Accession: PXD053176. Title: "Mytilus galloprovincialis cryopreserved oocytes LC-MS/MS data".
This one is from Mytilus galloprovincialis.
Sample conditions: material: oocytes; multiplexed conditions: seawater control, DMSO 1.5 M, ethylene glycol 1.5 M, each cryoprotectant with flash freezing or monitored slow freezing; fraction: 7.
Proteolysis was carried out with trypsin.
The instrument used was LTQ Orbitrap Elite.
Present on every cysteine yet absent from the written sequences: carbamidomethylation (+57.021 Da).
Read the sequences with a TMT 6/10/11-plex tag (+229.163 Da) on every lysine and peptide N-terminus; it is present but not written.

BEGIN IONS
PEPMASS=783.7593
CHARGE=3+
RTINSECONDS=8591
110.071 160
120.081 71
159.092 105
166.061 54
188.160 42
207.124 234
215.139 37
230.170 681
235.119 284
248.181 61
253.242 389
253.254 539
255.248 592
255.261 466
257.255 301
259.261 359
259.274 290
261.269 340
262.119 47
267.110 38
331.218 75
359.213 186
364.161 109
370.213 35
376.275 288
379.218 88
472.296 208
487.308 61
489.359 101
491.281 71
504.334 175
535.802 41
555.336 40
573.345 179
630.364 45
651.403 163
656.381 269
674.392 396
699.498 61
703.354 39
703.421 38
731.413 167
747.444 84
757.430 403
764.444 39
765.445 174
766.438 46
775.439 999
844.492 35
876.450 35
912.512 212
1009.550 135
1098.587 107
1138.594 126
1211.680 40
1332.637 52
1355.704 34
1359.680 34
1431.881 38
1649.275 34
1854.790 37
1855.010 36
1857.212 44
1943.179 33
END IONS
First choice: EITTTPHELWFNFQK
ID confidence: 99%
Runners-up: nothing close
Modified residues: only the fixed ones
Molecular formula: C105[13C]8H167N23[15N]2O29
Precursor mass error: -0.4 ppm
Matched intensity: 57%
Bonds covered: 13 of 14
Protein match: Cation-transporting ATPase 13A1 (MGAL_10B069168, A0A8B6DZJ4)
Residues: 115-129
Precursor neutral mass: 2348.256 Da
Order taken from the database: P6-H7
Peak assignments: imm(H) 110.071, imm(F) 120.081, imm(W) 159.092, internal PH-28 207.124, internal IT 215.139, cleaved tag 230.170, internal PH 235.119, internal FN 262.119, internal HE 267.110, a1 331.218, b1 359.213, internal PHE 364.161, y1 376.275, b2 472.296, y2-17 487.308, y2 504.334, b3-18 555.336, b3 573.345, y3 651.403, b4-18 656.381, b4 674.392, a5 747.444, b5-18 757.430, y4 765.445, b5 775.439, y5 912.512, b7 1009.550, y6 1098.587, b8 1138.594, y7 1211.680